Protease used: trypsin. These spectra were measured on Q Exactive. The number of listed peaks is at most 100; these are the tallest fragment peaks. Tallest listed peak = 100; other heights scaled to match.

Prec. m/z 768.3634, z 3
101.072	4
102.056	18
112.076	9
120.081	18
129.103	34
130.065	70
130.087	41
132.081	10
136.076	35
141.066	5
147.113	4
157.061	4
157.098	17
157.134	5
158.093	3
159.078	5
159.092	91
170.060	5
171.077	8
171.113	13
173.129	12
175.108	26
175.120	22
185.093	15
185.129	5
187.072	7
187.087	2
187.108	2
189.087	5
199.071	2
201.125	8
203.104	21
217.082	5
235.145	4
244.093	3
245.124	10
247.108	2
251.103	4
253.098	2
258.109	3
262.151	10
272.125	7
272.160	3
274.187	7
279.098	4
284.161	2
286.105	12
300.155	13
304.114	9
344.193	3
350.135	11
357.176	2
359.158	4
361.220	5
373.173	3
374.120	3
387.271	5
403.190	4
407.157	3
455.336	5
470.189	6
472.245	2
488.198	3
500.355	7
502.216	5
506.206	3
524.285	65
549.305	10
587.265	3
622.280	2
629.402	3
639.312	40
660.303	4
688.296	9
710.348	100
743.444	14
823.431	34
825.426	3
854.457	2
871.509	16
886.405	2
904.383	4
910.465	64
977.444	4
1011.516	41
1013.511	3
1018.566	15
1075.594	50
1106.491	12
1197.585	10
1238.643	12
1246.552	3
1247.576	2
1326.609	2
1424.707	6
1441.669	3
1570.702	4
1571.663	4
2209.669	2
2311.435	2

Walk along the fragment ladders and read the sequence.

Precursor m/z 768.3634 at 3+ works out to 2302.068 Da neutral mass.

We read the y series from the C-terminus, starting from water plus a proton (19.018):
y1 175.120: +156.102 = R
y2 262.151: +87.031 = S
y3 361.220: +99.069 = V
y4 524.285: +163.065 = Y
y5 639.312: +115.027 = D
y6 710.348: +71.036 = A
y7 823.431: +113.083 = L/I
y8 910.465: +87.034 = S
y9 1011.516: +101.051 = T
y10 1197.585: +186.069 = W
y12 1441.669: +244.084 = possibly D + E, or M(+15.99) + P
y13 1570.702: +129.033 = E
End of the y ladder to MH+: 732.37 = a gap of unknown composition

Start at 1.007 (a proton) and follow the b series from the N-terminus:
b2 203.104: +202.097 = possibly A + M, or T + T
b 506.206: +303.102 = a gap of unknown composition
b 977.444: +471.238 = a gap of unknown composition
b 1106.491: +129.047 = E

Between the cleavages of b 506.206 and y 1570.702, by the precursor mass: 227.17 = possibly K + V
Between the cleavages of b 977.444 and y 1441.669, by the precursor mass: 115.03 = D

Result: <gap 202.097><gap 303.102><gap 227.17>EDEWTSLADYVSR, incomplete where a mass is shown. Any L could be I.

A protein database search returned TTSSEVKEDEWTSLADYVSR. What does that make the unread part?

TT accounts for the 202.097 gap (calc. 202.095).
SSE accounts for the 303.102 gap (calc. 303.107).
VK accounts for the 227.17 gap (calc. 227.163).
The peptide's calculated mass is 2302.060 Da.

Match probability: 99%
Matched peaks:
- 102.056: Imm-E
- 136.076: Imm-Y
- 157.134: internal-LA-CO
- 158.093: y1-NH3
- 159.078: internal-AD-CO
- 159.092: Imm-W
- 171.077: internal-TS-H2O
- 173.129: internal-SL-CO
- 175.108: a2
- 175.120: y1
- 185.093: b2-H2O
- 185.129: internal-LA
- 187.072: internal-AD
- 187.108: internal-VS
- 189.087: internal-TS
- 199.071: internal-SE-H2O
- 201.125: internal-SL
- 203.104: b2
- 217.082: internal-SE
- 245.124: y2-NH3
- 251.103: internal-DY-CO
- 262.151: y2
- 272.125: b3-H2O
- 272.160: internal-SLA
- 279.098: internal-DY
- 286.105: internal-SSE-H2O
- 300.155: internal-LAD
- 304.114: internal-SSE
- 344.193: y3-NH3
- 350.135: internal-ADY
- 359.158: b4-H2O
- 361.220: y3
- 373.173: internal-KED
- 374.120: internal-EDE
- 472.245: internal-VKED
- 488.198: b5-H2O
- 502.216: internal-KEDE
- 506.206: b5
- 524.285: y4
- 587.265: b6-H2O
- 622.280: y5-NH3
- 639.312: y5
- 688.296: b12-H2O^2
- 710.348: y6
- 823.431: y7
- 910.465: y8
- 977.444: b9
- 1011.516: y9
- 1106.491: b10
- 1197.585: y10
- 1441.669: y12
- 1570.702: y13